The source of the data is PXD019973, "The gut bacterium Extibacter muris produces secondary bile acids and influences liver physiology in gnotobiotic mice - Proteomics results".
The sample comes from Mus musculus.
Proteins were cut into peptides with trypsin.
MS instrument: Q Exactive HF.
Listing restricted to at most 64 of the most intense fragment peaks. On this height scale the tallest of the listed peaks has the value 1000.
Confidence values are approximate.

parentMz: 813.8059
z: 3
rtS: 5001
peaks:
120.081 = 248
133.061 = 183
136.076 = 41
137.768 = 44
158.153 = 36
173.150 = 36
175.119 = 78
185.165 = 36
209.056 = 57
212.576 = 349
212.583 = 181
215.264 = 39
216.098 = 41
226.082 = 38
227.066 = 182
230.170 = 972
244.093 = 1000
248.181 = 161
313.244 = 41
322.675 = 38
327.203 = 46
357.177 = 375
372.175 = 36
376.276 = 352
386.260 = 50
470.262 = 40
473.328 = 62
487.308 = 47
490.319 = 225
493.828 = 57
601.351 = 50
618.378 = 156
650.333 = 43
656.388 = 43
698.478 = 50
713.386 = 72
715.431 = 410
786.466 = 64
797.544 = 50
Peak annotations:
y1 +K(tmt) 376.276
y2 +N 490.319
y3 +Q 618.378
y4 +P 715.431
y5 +A 786.466
b2 +DQ 244.093
b3 +L 357.177
b4 +I 470.262
y3-NH3 601.351
b2-H2O 226.082
b2-NH3 227.066
a2 216.098
internal K(tmt)E 487.308
whole tag 230.170
Best candidate: DQLIVDLLK(tmt)EEQAPQNK(tmt) (confidence 90%)
Precursor mass error: +7.1 ppm | Cleavages seen: 8 of 16 | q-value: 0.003 | Taxon: Mus musculus